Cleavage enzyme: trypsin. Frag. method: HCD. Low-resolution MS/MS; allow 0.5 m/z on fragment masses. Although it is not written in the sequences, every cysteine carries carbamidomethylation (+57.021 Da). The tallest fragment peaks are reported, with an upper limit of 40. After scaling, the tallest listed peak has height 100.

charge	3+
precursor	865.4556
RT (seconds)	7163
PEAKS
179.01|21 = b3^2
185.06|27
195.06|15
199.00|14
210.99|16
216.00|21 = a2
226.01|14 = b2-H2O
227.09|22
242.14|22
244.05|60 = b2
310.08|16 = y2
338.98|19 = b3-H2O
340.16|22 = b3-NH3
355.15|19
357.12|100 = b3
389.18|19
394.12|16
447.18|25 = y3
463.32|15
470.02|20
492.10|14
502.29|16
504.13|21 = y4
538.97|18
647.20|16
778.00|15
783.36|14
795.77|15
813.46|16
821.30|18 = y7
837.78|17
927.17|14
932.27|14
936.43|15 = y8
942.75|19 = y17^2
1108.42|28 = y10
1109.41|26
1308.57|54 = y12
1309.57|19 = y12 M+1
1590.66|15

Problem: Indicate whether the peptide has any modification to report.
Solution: Nope.

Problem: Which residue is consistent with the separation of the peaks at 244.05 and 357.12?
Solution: Observed difference: 113.07. Matching residue: leucine or isoleucine (L/I). Residue mass: 113.08.

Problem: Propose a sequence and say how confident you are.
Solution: NELLIQFLSDLSLTADGFIGHYK
Confidence: 0.99
Alternatives: none close

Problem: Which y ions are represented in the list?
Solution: y2, y3, y4, y7, y8, y10, y12 and y17.